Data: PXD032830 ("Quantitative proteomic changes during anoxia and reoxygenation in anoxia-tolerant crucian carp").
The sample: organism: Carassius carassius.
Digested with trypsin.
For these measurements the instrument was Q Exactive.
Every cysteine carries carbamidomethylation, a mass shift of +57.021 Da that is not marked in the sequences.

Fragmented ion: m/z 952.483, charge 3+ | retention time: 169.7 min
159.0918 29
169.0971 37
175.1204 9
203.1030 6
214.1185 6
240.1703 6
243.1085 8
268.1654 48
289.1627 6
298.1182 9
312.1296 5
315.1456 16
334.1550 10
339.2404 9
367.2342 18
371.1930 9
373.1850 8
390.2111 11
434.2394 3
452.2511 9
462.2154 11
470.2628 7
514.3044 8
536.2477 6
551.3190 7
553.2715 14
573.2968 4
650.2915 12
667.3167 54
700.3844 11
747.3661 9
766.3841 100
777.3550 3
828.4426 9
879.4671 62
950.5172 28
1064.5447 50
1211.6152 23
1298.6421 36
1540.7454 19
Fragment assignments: imm W 159.0918, PA internal 169.0971, y1 175.1204, b2 203.1030, VN internal 214.1185, NQ internal 243.1085, PAV internal 268.1654, y2 289.1627, WQ internal 315.1456, y5++ 334.1550, PAVV internal 367.2342, b4 371.1930, y3-NH3 373.1850, y3 390.2111, b5-H2O 452.2511, FWQ internal 462.2154, b5 470.2628, PAVVF internal 514.3044, y4-NH3 536.2477, b6-H2O 551.3190, y4 553.2715, y5-NH3 650.2915, y5 667.3167, PAVVFW internal 700.3844, y6 766.3841, y7 879.4671, y8 950.5172, y9 1064.5447, y10 1211.6152, y11 1298.6421, y13 1540.7454
Top candidate: TTPAVVFWQWVNQSFNAIVNYTNR (prob. 0.99)
Theoretical neutral mass: 2854.4191 Da | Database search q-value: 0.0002 | Precursor neutral mass: 2854.427 Da